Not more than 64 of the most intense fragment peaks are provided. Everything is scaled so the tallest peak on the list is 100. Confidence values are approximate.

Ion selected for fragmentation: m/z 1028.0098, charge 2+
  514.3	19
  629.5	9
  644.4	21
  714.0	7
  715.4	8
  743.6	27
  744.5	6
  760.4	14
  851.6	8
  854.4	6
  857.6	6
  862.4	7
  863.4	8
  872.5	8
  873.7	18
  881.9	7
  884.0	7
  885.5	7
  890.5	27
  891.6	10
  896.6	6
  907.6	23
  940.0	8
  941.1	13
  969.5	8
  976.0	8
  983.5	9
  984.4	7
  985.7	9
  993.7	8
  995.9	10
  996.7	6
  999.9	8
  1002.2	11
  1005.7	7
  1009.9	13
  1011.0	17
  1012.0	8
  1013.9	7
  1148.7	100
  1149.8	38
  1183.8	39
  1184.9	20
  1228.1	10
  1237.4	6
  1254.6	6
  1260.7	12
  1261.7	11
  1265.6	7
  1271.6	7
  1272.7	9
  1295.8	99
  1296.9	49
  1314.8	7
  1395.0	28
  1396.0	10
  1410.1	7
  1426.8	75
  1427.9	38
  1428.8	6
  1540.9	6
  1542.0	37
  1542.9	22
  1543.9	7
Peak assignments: 1148.7 y11 | 1295.8 y12 | 1296.9 y12 M+1 | 1149.8 y11 M+1 | 1542.0 y14 | 1395.0 y13 | 743.6 b7-NH3 | 890.5 b8-NH3 | 907.6 b8 | 1542.9 y14 M+1 | 644.4 b6-NH3 | 514.3 b5 | 760.4 b7 | 1396.0 y13 M+1 | 891.6 b8-NH3 M+1 | 999.9 y18++ | 851.6 y8 | 744.5 b7-NH3 M+1
ID: GD[+57.0215]ANVFVFPSLEAGNIGYK
Certainty: 20%
Runners-up: [+57.0215]-GDANVFVFPSLEAGNIGYK [10%]
The peaks do not settle the modification site.

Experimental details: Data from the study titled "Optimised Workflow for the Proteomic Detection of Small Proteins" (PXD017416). The sample comes from Bacillus subtilis subsp. subtilis str. 168. Experimental condition: strain: 168 trp+; material: cells (intracellular proteins); extract: Lys-C digest; method: LTQ Orbitrap Elite, CID. Fragmentation = CID. Fragments were measured at unit resolution, so match them within 0.5 m/z.